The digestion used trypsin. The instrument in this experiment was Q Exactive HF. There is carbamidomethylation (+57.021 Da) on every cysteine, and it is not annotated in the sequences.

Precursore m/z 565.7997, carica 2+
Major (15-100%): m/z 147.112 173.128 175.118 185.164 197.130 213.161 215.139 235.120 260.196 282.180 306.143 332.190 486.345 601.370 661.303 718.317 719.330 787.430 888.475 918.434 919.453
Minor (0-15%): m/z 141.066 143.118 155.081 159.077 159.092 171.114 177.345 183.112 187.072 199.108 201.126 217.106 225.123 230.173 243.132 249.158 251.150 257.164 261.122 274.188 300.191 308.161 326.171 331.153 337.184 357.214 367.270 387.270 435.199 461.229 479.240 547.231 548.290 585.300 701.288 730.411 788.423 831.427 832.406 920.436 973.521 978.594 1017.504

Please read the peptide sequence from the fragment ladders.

The precursor ion (m/z 565.7997, charge 2+) has a neutral mass of 1129.585 Da.

Series: y; read from: C-terminus; start: water plus a proton (19.018):
y1 175.118: +156.100 = R
y3 435.199: +260.081 = a gap that fits E + M (order open)
y5 661.303: +226.104 = a gap that fits E + P (order open)
y6 718.317: +57.014 = G
y8 918.434: +200.117 = a gap that fits L/I + S, or T + V (order open)
y9 1017.504: +99.070 = V
Last y ion to MH+: 113.09 = L/I

From a start of one proton (1.007), the b ions read from the N-terminal end:
b2 213.161: +212.154 = a gap that fits L/I + V (order open)
b3 300.191: +87.030 = S

Joining the ladders at b 300.191 and y 718.317: 113.09 = L/I

Result: LVSLG<226.104><260.081>R, incomplete where a mass is shown. Leu and Ile weigh the same, so both are written L.

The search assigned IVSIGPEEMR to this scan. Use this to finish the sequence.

PE weighs 226.095, for the gap of 226.104.
EM weighs 260.083, for the gap of 260.081.
Its calculated mass is 1129.580 Da, and the precursor gives 1129.585.

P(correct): 99%
Fragment assignments:
918.434,y8
185.164,a2
718.317,y6
175.118,y1
213.161,b2
282.180,b3-H2O
661.303,y5
435.199,y3
1017.504,y9
300.191,b3
701.288,y6-NH3
331.153,y5(2+)
357.214,int VSIG